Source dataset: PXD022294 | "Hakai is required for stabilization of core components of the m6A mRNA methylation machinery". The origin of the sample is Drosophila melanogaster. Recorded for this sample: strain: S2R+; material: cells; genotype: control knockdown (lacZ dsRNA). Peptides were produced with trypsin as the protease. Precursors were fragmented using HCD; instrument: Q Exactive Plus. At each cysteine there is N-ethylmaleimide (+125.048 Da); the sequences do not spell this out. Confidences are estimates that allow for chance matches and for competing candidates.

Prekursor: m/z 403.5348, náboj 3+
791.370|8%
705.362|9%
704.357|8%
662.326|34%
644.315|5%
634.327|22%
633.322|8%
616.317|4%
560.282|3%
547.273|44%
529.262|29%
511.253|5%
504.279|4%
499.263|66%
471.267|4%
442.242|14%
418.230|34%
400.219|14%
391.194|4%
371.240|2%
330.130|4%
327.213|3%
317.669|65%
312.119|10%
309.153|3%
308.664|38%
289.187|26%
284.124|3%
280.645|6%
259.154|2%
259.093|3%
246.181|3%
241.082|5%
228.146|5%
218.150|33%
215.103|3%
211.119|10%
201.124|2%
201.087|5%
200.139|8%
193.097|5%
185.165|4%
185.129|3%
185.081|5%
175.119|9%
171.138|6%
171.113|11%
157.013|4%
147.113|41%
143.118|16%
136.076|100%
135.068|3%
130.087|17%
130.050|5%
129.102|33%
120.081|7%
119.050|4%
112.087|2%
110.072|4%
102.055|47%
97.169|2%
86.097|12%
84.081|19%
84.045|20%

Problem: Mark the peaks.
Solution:
Imm-E-18	84.045
Imm-K-17	84.081
Imm-E	102.055
Imm-R-17	112.087
y1-18	129.102
y1-17	130.087
Imm-Y	136.076
y1	147.113
y2-18	200.139
int EA	201.087
y2-17	201.124
b2-17	211.119
int VD	215.103
y2	218.150
b2	228.146
int EE-18	241.082
int EE	259.093
y3	289.187
int EEA-18	312.119
b3	327.213
int EEA	330.130
y4-18	400.219
y4	418.230
b4	442.242
a5	471.267
b5	499.263
y5-18	529.262
y5	547.273
a6	634.327
b6-18	644.315
b6	662.326
b7	791.370

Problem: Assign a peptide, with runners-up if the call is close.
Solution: ARVDGYEEAAK 0.99

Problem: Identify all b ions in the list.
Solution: b2, b3, b4, b5, b6 and b7.

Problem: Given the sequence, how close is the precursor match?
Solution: Expected m/z 403.5350; deviation -0.6 ppm.

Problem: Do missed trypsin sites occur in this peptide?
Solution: Number missed: 1, directly after R2.